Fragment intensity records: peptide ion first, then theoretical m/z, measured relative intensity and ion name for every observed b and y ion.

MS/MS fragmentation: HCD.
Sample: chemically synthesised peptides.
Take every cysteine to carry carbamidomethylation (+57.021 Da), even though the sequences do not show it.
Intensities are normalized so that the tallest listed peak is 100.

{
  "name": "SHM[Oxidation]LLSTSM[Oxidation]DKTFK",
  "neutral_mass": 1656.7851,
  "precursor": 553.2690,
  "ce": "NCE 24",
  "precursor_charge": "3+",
  "peakList": [[147.113, 22, "y1"], [225.098, 77, "b2"], [262.166, 10, "y4 2+"], [294.181, 4, "y2"], [299.655, 3, "b5 2+"], [372.134, 16, "b3"], [393.197, 4, "y6 2+"], [395.229, 5, "y3"], [436.713, 19, "y7 2+"], [437.210, 11, "b8 2+"], [485.218, 17, "b4"], [487.237, 15, "y8 2+"], [530.753, 29, "y9 2+"], [587.295, 16, "y10 2+"], [598.302, 18, "b5"], [632.289, 3, "b11 2+"], [638.351, 11, "y5"], [643.837, 33, "y11 2+"], [682.813, 10, "b12 2+"], [717.354, 100, "y12 2+"], [756.347, 6, "b13 2+"], [785.386, 12, "y6"], [786.381, 6, "b7"], [872.418, 16, "y7"], [873.413, 4, "b8"], [973.466, 4, "y8"], [1060.498, 10, "y9"], [1135.476, 4, "b10"]]
}

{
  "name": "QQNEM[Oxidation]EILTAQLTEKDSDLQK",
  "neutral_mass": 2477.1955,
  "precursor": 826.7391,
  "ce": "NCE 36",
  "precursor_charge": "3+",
  "peakList": [[147.113, 79, "y1"], [257.124, 11, "b2"], [275.171, 19, "y2"], [371.167, 13, "b3"], [388.255, 45, "y3"], [532.267, 14, "y9 2+"], [590.314, 45, "y5"], [688.357, 49, "y12 2+"], [705.341, 59, "y6"], [738.881, 17, "y13 2+"], [776.288, 13, "b6"], [795.423, 16, "y14 2+"], [833.436, 62, "y7"], [962.479, 38, "y8"], [1063.527, 100, "y9"], [1176.611, 66, "y10"], [1304.669, 17, "y11"], [1375.706, 41, "y12"], [1476.754, 21, "y13"]]
}

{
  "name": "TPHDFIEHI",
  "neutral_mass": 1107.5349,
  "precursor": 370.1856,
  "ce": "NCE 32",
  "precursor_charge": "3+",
  "peakList": [[132.102, 21, "y1"], [269.161, 100, "y2"], [336.167, 7, "b3"], [398.203, 34, "y3"], [451.194, 16, "b4"], [455.725, 37, "y7 2+"], [511.287, 21, "y4"], [598.262, 7, "b5"], [658.356, 11, "y5"], [773.383, 26, "y6"], [910.442, 11, "y7"]]
}

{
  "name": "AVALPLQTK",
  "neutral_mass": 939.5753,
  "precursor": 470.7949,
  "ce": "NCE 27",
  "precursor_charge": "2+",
  "peakList": [[147.113, 1, "y1"], [171.113, 40, "b2"], [242.150, 49, "b3"], [248.160, 1, "y2"], [293.682, 12, "y5 2+"], [350.224, 3, "y6 2+"], [355.234, 5, "b4"], [376.219, 4, "y3"], [435.276, 1, "y8 2+"], [452.287, 1, "b5"], [489.303, 3, "y4"], [586.356, 100, "y5"], [699.440, 20, "y6"], [770.477, 91, "y7"], [869.545, 1, "y8"]]
}

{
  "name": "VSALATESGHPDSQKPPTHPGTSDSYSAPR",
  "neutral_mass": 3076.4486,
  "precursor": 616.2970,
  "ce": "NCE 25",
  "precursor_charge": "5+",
  "peakList": [[175.119, 3, "y1"], [187.108, 63, "b2"], [215.624, 4, "y4 2+"], [258.145, 19, "b3"], [297.156, 14, "y5 2+"], [371.229, 12, "b4"], [430.241, 67, "y4"], [442.266, 5, "b5"], [523.915, 10, "y15 3+"], [569.262, 58, "y11 2+"], [593.304, 19, "y5"], [638.310, 13, "y18 3+"], [680.336, 19, "y6"], [709.003, 22, "y20 3+"], [736.842, 18, "y14 2+"], [754.689, 5, "y21 3+"], [773.696, 11, "y22 3+"], [785.368, 54, "y15 2+"], [795.363, 9, "y7"], [802.707, 42, "y23 3+"], [829.058, 9, "b25 3+"], [845.721, 19, "y24 3+"], [849.416, 5, "y16 2+"], [879.404, 83, "y25 3+"], [882.395, 6, "y8"], [903.083, 100, "y26 3+"], [940.778, 15, "y27 3+"], [1063.001, 9, "y20 2+"], [1137.517, 6, "y11"]]
}

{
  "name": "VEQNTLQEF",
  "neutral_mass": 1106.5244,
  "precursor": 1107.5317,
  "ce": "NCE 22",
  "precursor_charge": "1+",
  "peakList": [[166.086, 2, "y1"], [229.118, 1, "b2"], [295.129, 1, "y2"], [357.177, 8, "b3"], [423.187, 16, "y3"], [471.220, 11, "b4"], [536.271, 9, "y4"], [572.267, 45, "b5"], [637.319, 12, "y5"], [685.352, 92, "b6"], [751.362, 15, "y6"], [813.410, 76, "b7"], [879.421, 27, "y7"], [942.453, 100, "b8"], [1008.463, 2, "y8"]]
}

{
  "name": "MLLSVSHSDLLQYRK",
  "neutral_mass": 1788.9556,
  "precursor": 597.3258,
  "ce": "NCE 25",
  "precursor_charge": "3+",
  "peakList": [[147.113, 4, "y1"], [245.132, 29, "b2"], [358.216, 4, "b3"], [410.756, 2, "y6 2+"], [445.248, 1, "b4"], [466.277, 1, "y3"], [580.315, 4, "y9 2+"], [594.336, 2, "y4"], [623.831, 13, "y10 2+"], [673.365, 10, "y11 2+"], [716.881, 50, "y12 2+"], [773.423, 100, "y13 2+"], [829.965, 20, "y14 2+"], [970.466, 2, "b9"], [1022.563, 2, "y8"], [1083.550, 1, "b10"]]
}

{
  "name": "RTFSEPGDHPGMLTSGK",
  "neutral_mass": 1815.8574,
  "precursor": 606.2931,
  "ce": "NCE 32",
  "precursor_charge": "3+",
  "peakList": [[147.113, 18, "y1"], [204.134, 22, "y2"], [291.166, 20, "y3"], [388.190, 1, "b7 2+"], [392.214, 19, "y4"], [395.710, 42, "y8 2+"], [405.224, 3, "b3"], [464.239, 14, "y9 2+"], [492.257, 7, "b4"], [505.298, 7, "y5"], [514.233, 46, "b9 2+"], [521.753, 4, "y10 2+"], [562.760, 2, "b10 2+"], [591.270, 19, "b11 2+"], [598.790, 37, "y12 2+"], [621.299, 64, "b5"], [636.339, 7, "y6"], [656.791, 22, "b12 2+"], [663.311, 2, "y13 2+"], [693.360, 23, "y7"], [706.827, 1, "y14 2+"], [713.333, 14, "b13 2+"], [718.352, 1, "b6"], [763.856, 4, "b14 2+"], [775.373, 8, "b7"], [790.413, 98, "y8"], [807.372, 3, "b15 2+"], [830.885, 2, "y16 2+"], [835.883, 5, "b16 2+"], [890.400, 100, "b8"], [927.472, 3, "y9"], [1027.459, 26, "b9"], [1042.499, 1, "y10"], [1099.520, 2, "y11"]]
}

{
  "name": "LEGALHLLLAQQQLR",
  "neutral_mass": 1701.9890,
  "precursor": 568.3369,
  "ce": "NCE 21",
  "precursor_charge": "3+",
  "peakList": [[175.119, 3, "y1"], [243.134, 30, "b2"], [272.664, 2, "y4 2+"], [288.203, 3, "y2"], [300.155, 2, "b3"], [311.171, 1, "b6 2+"], [336.693, 5, "y5 2+"], [367.713, 4, "b7 2+"], [371.193, 1, "b4"], [372.212, 7, "y6 2+"], [416.262, 6, "y3"], [424.255, 8, "b8 2+"], [428.754, 5, "y7 2+"], [480.797, 9, "b9 2+"], [485.296, 1, "y8 2+"], [516.316, 6, "b10 2+"], [544.320, 15, "y4"], [580.345, 7, "b11 2+"], [610.367, 2, "y10 2+"], [621.336, 2, "b6"], [644.375, 4, "b12 2+"], [666.909, 2, "y11 2+"], [672.379, 15, "y5"], [702.428, 3, "y12 2+"], [708.404, 2, "b13 2+"], [730.938, 100, "y13 2+"], [734.420, 3, "b7"], [743.416, 15, "y6"], [764.946, 2, "b14 2+"], [795.460, 28, "y14 2+"], [847.504, 8, "b8"], [856.500, 9, "y7"], [960.588, 6, "b9"], [969.584, 3, "y8"], [1031.625, 4, "b10"], [1082.668, 1, "y9"], [1159.683, 1, "b11"]]
}

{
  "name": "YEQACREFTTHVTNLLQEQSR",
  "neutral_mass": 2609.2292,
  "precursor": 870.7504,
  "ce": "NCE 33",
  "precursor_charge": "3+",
  "peakList": [[175.119, 13, "y1"], [262.151, 4, "y2"], [293.113, 11, "b2"], [390.210, 11, "y3"], [421.172, 5, "b3"], [519.252, 10, "y4"], [593.253, 3, "b9 2+"], [647.311, 22, "y5"], [662.852, 5, "y11 2+"], [712.307, 19, "b11 2+"], [760.395, 30, "y6"], [761.841, 10, "b12 2+"], [808.341, 2, "b6"], [812.365, 6, "b13 2+"], [869.386, 10, "b14 2+"], [873.479, 16, "y7"], [925.928, 6, "b15 2+"], [937.383, 6, "b7"], [982.470, 3, "b16 2+"], [987.522, 30, "y8"], [1084.452, 6, "b8"], [1088.569, 100, "y9"], [1095.540, 5, "y18 2+"], [1159.569, 7, "y19 2+"], [1185.499, 9, "b9"], [1187.638, 34, "y10"], [1286.547, 41, "b10"], [1324.697, 4, "y11"], [1423.606, 7, "b11"], [1425.745, 2, "y12"]]
}

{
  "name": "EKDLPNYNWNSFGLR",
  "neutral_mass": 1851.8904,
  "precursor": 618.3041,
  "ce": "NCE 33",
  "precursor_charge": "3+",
  "peakList": [[175.119, 20, "y1"], [187.090, 3, "b3 2+"], [258.145, 8, "b2"], [288.203, 6, "y2"], [345.224, 36, "y3"], [373.172, 15, "b3"], [486.256, 19, "b4"], [492.293, 37, "y4"], [579.325, 80, "y5"], [583.309, 2, "b5"], [684.328, 9, "y11 2+"], [693.368, 100, "y6"], [697.352, 17, "b6"], [860.415, 6, "b7"], [862.431, 14, "y14 2+"], [879.447, 49, "y7"], [974.458, 11, "b8"], [993.490, 27, "y8"], [1156.553, 7, "y9"], [1270.596, 3, "y10"]]
}

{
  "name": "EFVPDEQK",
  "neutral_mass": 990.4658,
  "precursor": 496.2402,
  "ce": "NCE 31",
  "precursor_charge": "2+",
  "peakList": [[147.113, 2, "y1"], [275.171, 6, "y2"], [277.118, 24, "b2"], [308.650, 36, "y5 2+"], [358.185, 4, "y6 2+"], [376.187, 1, "b3"], [404.214, 6, "y3"], [519.241, 9, "y4"], [616.294, 100, "y5"], [715.362, 15, "y6"], [862.430, 1, "y7"]]
}